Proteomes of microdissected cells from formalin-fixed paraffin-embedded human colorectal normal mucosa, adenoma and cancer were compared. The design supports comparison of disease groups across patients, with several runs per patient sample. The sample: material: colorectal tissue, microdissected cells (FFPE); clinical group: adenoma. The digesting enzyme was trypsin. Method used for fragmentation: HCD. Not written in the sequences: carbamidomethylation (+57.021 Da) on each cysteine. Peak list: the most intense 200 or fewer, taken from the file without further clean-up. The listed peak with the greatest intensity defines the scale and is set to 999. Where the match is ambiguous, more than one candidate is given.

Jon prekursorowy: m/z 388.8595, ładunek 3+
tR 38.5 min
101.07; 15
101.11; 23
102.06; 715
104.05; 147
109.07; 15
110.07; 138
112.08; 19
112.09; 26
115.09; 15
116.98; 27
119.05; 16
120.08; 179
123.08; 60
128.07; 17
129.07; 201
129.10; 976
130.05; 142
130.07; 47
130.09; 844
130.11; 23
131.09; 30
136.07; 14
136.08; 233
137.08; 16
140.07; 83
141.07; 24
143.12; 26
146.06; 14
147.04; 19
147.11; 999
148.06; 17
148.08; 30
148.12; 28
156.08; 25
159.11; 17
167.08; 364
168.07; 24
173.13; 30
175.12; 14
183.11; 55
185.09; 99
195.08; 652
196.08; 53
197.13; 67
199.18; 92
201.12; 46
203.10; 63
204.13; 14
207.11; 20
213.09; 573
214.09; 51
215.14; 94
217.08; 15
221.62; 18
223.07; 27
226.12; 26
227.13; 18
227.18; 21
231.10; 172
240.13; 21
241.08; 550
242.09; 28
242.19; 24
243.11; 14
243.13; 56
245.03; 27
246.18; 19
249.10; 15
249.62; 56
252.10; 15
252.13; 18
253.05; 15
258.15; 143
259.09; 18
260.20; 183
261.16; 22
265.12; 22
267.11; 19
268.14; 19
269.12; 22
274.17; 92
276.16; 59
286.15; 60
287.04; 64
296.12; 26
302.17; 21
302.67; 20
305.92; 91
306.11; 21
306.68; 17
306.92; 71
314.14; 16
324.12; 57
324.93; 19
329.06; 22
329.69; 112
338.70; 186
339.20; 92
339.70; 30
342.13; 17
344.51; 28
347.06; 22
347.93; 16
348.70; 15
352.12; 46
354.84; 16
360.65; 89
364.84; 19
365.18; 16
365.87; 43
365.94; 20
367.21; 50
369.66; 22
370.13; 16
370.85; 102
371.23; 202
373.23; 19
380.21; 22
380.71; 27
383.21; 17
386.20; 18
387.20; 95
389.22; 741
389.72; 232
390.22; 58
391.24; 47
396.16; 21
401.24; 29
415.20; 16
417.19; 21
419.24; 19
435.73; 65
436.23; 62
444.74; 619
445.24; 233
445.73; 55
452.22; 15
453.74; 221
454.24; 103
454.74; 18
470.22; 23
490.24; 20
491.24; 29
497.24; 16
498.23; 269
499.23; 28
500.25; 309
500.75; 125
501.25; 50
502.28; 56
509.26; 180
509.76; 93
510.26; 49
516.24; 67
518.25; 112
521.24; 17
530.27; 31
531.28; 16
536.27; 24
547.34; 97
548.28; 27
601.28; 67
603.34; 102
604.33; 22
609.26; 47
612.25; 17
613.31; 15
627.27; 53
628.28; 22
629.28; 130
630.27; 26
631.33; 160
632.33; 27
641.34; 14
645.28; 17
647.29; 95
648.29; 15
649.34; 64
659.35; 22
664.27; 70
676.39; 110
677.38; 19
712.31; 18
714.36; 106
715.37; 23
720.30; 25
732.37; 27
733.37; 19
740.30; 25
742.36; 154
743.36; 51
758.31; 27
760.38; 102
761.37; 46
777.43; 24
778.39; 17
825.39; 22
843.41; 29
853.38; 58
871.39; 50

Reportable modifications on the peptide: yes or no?
No reportable modification.

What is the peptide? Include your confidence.
EEETERMLK [0.99]

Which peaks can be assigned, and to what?
immonium K at 101.11; a1 at 102.06; immonium M at 104.05; immonium R-NH3 at 112.09; y1-H2O at 129.10; y1-NH3 at 130.09; y1-NH3 iso1 at 131.09; y1 at 147.11; y1 iso1 at 148.12; a2 at 231.10; b2-H2O at 241.08; b2-H2O iso1 at 242.09; y2-H2O at 242.19; b2 at 259.09; y2 at 260.20; y4²⁺ at 274.17; y5-H2O²⁺ at 329.69; y5²⁺ at 338.70; y5²⁺ iso1 at 339.20; b3-H2O at 370.13; y6-H2O²⁺ at 380.21; int TER at 387.20; y3 at 391.24; int RML at 401.24; int ERM at 417.19; y7-H2O²⁺ at 444.74; y7-H2O²⁺ iso1 at 445.24; y7-H2O²⁺ iso2 at 445.73; y7²⁺ at 453.74; y7²⁺ iso1 at 454.24; y7²⁺ iso2 at 454.74; y8-H2O²⁺ at 509.26; y8-H2O²⁺ iso1 at 509.76; y8-H2O²⁺ iso2 at 510.26; y4 at 547.34; y5 at 676.39; y6 at 777.43

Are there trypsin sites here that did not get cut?
The enzyme failed to cut after R6, giving a count of 1.

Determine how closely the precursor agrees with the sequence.
The calculated value is m/z 388.8570, and the resulting error is +6.4 ppm.